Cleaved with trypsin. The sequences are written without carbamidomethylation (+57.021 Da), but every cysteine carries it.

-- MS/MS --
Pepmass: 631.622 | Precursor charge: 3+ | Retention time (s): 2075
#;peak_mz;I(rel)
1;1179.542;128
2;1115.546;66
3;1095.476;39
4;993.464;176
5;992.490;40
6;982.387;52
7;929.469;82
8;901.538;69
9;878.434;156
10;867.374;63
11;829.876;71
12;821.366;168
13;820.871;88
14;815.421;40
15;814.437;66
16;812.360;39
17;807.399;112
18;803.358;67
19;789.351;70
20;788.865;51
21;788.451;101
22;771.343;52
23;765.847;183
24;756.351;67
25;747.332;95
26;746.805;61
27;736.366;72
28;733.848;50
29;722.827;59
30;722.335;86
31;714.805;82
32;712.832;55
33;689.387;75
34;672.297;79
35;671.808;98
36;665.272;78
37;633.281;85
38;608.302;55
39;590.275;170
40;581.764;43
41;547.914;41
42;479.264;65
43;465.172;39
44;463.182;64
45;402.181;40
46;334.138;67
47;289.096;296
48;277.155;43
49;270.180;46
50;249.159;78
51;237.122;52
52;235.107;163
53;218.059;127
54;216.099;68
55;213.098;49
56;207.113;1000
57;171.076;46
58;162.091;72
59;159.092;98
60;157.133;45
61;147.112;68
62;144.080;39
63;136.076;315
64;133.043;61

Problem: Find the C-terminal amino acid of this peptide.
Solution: Lysine, symbol K.

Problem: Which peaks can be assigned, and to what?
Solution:
136.076	Y immonium
147.112	y1
159.092	W immonium
207.113	a2
216.099	internal-QS
235.107	b2
465.172	internal-YWD
479.264	y4
581.764	y10-NH3^2
590.275	y10^2
608.302	y5
671.808	y11^2
722.335	y12^2
733.848	y13-CH4SO^2
736.366	y6
765.847	y13^2
807.399	y7
814.437	y8-CH4SO
820.871	y14-H2O^2
821.366	y14-NH3^2
829.876	y14^2
878.434	y8
929.469	y9-CH4SO
993.464	y9
1115.546	y10-CH4SO
1179.542	y10

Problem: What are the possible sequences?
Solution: SFQSTYWDAAQEGM[Oxidation]KK
P(correct): 0.99
Other possibilities: none

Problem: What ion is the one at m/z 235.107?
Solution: That peak, m/z 235.107, is b2: the first 2 residues (SF), charge 1+.

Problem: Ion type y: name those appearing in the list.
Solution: y1, y4, y5, y6, y7, y8, y9, y10, y11, y12, y13 and y14.